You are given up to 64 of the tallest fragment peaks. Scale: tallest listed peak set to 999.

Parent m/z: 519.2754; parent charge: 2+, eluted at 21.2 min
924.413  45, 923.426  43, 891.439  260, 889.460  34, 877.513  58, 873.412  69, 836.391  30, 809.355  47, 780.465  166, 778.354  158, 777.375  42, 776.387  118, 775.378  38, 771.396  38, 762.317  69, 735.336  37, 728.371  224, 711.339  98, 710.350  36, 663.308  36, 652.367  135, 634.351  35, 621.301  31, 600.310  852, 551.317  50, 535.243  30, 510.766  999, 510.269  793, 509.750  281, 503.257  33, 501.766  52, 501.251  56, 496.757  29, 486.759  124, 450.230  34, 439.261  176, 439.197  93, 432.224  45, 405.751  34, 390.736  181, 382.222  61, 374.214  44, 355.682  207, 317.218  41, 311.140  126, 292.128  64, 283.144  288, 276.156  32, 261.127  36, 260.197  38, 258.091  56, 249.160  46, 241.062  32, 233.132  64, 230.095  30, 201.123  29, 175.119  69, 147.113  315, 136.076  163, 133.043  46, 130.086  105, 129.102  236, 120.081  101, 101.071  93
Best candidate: C(cam)PKTSFGIK, near certain, 99%
Calculated mass: 1036.5376 Da
Precursor error: -1.3 ppm
Intensity explained: 51%
Cleavages seen: 7 of 8
Precursor neutral mass: 1036.536 Da
Interpreted peaks:
924.413  45 <?>, 923.426  43 <?>, 891.439  260 <b8>, 889.460  34 <?>, 877.513  58 <y8>, 873.412  69 <?>, 836.391  30 <?>, 809.355  47 <?>, 780.465  166 <y7>, 778.354  158 <b7>, 777.375  42 <?>, 776.387  118 <?>, 775.378  38 <?>, 771.396  38 <?>, 762.317  69 <?>, 735.336  37 <?>, 728.371  224 <?>, 711.339  98 <?>, 710.350  36 <?>, 663.308  36 <?>, 652.367  135 <y6>, 634.351  35 <y6-H2O>, 621.301  31 <?>, 600.310  852 <?>, 551.317  50 <y5>, 535.243  30 <?>, 510.766  999 <parent-NH3 2+>, 510.269  793 <parent-H2O 2+>, 509.750  281 <?>, 503.257  33 <?>, 501.766  52 <?>, 501.251  56 <?>, 496.757  29 <?>, 486.759  124 <?>, 450.230  34 <?>, 439.261  176 <y8 2+>, 439.197  93 <?>, 432.224  45 <?>, 405.751  34 <?>, 390.736  181 <y7 2+>, 382.222  61 <y7-NH3 2+>, 374.214  44 <?>, 355.682  207 <?>, 317.218  41 <y3>, 311.140  126 <?>, 292.128  64 <int. SFG>, 283.144  288 <?>, 276.156  32 <?>, 261.127  36 <?>, 260.197  38 <y2>, 258.091  56 <b2>, 249.160  46 <?>, 241.062  32 <?>, 233.132  64 <?>, 230.095  30 <a2>, 201.123  29 <?>, 175.119  69 <?>, 147.113  315 <y1>, 136.076  163 <?>, 133.043  46 <a1>, 130.086  105 <y1-NH3>, 129.102  236 <y1-H2O>, 120.081  101 <imm F>, 101.071  93 <?>

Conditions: Dissociation method: HCD. The peptides are synthetic standards.